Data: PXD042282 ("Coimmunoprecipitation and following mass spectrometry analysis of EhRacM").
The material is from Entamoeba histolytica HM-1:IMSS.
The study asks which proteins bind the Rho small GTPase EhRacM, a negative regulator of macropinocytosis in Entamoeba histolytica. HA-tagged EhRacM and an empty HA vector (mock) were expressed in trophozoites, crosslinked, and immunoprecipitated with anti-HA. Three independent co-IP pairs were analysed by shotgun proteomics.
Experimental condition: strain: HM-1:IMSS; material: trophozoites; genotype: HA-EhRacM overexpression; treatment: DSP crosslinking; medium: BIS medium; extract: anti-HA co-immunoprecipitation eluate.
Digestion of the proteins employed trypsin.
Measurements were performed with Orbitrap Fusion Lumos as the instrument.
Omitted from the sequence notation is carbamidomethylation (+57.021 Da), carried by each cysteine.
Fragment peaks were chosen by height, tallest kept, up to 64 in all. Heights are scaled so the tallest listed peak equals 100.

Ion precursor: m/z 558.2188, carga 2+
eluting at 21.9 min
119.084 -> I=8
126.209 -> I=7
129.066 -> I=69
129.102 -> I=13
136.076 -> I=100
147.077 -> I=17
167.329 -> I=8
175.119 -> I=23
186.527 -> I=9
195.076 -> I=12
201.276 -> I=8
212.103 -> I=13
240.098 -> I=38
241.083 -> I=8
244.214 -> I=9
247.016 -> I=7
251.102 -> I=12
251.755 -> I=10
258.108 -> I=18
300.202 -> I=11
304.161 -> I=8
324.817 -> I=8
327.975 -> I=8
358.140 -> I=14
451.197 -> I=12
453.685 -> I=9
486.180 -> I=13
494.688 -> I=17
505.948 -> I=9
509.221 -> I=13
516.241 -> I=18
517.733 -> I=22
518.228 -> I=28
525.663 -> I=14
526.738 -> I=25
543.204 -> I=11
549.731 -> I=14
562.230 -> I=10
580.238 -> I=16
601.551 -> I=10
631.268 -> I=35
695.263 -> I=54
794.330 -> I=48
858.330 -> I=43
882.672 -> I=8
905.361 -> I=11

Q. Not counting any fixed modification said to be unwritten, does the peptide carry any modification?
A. Yes, list oxidation on M6.

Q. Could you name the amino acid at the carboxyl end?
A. The residue is arginine (R).

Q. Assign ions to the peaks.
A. y1 +R 175.119; y2 +E 304.161; y3 +M[Oxidation] 451.197; y4 +E 580.238; y5 +D 695.263; y6 +Y 858.330; b2 +EQ 258.108; y4-CH4SO 516.241; y4-H2O 562.230; y5-CH4SO 631.268; y6-CH4SO 794.330; b2-H2O 240.098; b2-NH3 241.083; Y immonium 136.076

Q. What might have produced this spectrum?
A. EQYDEM[Oxidation]ER
Confidence: 0.99

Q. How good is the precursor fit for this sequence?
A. Calc. m/z 558.2191, error -0.6 ppm.

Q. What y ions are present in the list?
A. y1, y2, y3, y4, y5 and y6.

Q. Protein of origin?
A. SAC3/GANP/THP3 conserved domain-containing protein (EHI_143080, C4MAJ1), residues 215 to 222.

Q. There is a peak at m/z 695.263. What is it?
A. That peak, m/z 695.263, is y5: the last 5 residues (DEMER), charge 1+.